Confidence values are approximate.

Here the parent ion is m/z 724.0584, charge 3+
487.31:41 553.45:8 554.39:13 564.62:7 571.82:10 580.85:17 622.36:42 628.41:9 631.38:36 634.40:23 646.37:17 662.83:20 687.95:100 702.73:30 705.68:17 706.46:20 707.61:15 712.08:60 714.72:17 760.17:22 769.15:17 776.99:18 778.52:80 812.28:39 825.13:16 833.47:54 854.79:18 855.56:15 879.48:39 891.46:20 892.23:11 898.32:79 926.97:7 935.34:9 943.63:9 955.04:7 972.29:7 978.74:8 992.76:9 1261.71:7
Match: (cam)-RLNLPDLPTTTIGSFPQSR 80%
Neutral mass: 2169.153 Da
Peak identities:
487.31 41 y4
553.45 8 ?
554.39 13 b4
564.62 7 ?
571.82 10 ?
580.85 17 b10-H2O++
622.36 42 ?
628.41 9 ?
631.38 36 b11-H2O++
634.40 23 y5
646.37 17 y12++
662.83 20 ?
687.95 100 b12-H2O++
702.73 30 y13++
705.68 17 ?
706.46 20 ?
707.61 15 ?
712.08 60 ?
714.72 17 ?
760.17 22 b14-H2O++ or y14++
769.15 17 b14++
776.99 18 ?
778.52 80 y7
812.28 39 ?
825.13 16 ?
833.47 54 b15-H2O++
854.79 18 ?
855.56 15 ?
879.48 39 b7
891.46 20 y8
892.23 11 ?
898.32 79 ?
926.97 7 ?
935.34 9 ?
943.63 9 ?
955.04 7 b17++
972.29 7 ?
978.74 8 ?
992.76 9 ?
1261.71 7 b11-H2O

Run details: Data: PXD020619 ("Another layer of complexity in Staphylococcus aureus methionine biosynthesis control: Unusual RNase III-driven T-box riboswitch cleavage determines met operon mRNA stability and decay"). Sample organism: Staphylococcus aureus subsp. aureus str. Newman. Recorded for this sample: strain: Newman; material: cells; medium: chemically defined medium without methionine; treatment: methionine addition after methionine deprivation; dose: 10 mM methionine. Protein digestion was performed with trypsin. Fragment masses are of low resolution, good to about 0.5 m/z.